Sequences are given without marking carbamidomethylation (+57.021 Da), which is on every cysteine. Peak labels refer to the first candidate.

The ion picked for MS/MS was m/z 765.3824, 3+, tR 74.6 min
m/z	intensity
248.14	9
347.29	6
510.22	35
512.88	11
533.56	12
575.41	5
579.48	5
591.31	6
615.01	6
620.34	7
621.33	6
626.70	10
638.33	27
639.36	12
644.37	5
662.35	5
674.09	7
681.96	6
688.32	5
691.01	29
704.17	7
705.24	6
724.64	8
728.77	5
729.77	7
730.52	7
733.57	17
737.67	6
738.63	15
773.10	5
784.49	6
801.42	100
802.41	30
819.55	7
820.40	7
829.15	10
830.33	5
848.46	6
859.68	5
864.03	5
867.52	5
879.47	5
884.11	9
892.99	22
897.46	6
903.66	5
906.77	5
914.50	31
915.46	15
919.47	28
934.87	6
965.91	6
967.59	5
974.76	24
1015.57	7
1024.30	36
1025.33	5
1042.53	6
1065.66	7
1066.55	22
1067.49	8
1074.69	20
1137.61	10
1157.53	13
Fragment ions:
248.14: y2 +TK
347.29: y3 +V
510.22: y4 +Y
638.33: y5 +Q
801.42: y6 +Y
914.50: y7 +L
1042.53: y8 +Q
1157.53: y9 +D
615.01: y10^2 +A
688.32: y11^2 +F
575.41: b5
662.35: b6 +S
848.46: b8 +AD
919.47: b9 +A
1066.55: b10 +F
1137.61: b11 +A
626.70: b12^2 +D
691.01: b13^2 +Q
829.15: b15^2 +LY
892.99: b16^2 +Q
974.76: b17^2 +Y
1024.30: b18^2 +V
1074.69: b19^2 +T
620.34: y5-18
784.49: y6-17
897.46: y7-17
644.37: b6-18
738.63: b14-18^2
884.11: b16-18^2
639.36: y5 M+1
802.41: y6 M+1
915.46: y7 M+1
1067.49: b10 M+1
Plausible peptides: {"VAEKFSADAFADQLYQYVTK": "99%"}
Mods: none
Error: -0.6 ppm
Matched intensity: 74%
Measured neutral mass: 2293.125 Da
Order taken from the database: V1-F5, A7-D8

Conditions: Species in the dataset: Mus musculus and Rattus norvegicus. Recorded for this sample: material: brain membrane fraction; treatment: affinity purification with anti-GBRG2; method: Orbitrap Elite, CID top10. Cleavage enzyme: trypsin. Expect fragment mass errors of up to 0.5 m/z.